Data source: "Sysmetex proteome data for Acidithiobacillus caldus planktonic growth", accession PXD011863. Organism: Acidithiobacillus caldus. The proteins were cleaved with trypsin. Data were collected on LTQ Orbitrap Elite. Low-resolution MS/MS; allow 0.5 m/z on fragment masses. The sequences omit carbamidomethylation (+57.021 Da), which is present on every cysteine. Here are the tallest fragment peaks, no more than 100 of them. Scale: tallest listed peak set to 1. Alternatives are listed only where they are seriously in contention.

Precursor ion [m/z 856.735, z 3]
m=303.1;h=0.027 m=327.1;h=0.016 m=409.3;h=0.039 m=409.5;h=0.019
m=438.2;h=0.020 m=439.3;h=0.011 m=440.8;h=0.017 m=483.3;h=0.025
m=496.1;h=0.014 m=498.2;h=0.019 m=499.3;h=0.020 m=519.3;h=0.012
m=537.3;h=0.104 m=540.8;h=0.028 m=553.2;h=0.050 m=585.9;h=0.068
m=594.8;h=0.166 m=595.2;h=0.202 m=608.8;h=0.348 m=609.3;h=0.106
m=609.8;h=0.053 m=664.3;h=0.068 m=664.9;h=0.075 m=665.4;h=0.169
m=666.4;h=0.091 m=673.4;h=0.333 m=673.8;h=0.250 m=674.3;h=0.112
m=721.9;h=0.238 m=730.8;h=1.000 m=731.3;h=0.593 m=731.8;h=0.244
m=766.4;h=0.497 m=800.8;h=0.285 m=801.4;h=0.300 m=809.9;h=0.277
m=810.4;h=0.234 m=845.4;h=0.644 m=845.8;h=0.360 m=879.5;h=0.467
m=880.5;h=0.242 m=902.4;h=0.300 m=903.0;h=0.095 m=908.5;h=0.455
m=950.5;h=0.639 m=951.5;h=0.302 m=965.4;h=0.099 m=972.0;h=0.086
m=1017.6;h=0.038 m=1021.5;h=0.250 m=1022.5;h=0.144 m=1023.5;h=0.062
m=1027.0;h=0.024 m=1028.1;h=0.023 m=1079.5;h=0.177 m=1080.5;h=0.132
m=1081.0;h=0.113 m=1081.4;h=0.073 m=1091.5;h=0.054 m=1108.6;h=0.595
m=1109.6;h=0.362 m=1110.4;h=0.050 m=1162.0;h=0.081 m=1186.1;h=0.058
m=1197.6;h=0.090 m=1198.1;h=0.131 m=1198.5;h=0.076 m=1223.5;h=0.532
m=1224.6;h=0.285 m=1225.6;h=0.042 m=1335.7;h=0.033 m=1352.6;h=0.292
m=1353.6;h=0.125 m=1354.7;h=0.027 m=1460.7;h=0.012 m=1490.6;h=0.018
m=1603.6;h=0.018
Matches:
#1 AQAARESGHGGGHEDSAALTQQYAR (very high, 99%)
Mods: none | Chemical formula: C104H162N38O39 | Matched intensity: 67% | Bond coverage: 16 of 24 | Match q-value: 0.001 | Observed mass: 2567.183 Da
Identified fragments: y3+ 409.3, b10++ 483.3, b5+ 498.2, y4-H2O+ 519.3, y4+ 537.3, b13++ 608.8, b14-H2O++ 664.3, y5+ 665.4, y5+ 13C 666.4, b14++ 673.4, b15-H2O++ 721.9, b15++ 730.8, y6+ 766.4, b17-H2O++ 800.8, b17++ 809.9, b18++ 845.4, y7+ 879.5, b9+ 908.5, y8+ 950.5, y8+ 13C 951.5, b10+ 965.4, y9+ 1021.5, y20-H2O++ 1027.0, b12+ 1079.5, b22++ 1081.0, y10-NH3+ 1091.5, y10+ 1108.6, y10+ 13C 1109.6, b23++ 1162.0, b24++ 1197.6, y11+ 1223.5, y11+ 13C 1224.6, y12-NH3+ 1335.7, y12+ 1352.6, y12+ 13C 1353.6, b15+ 1460.7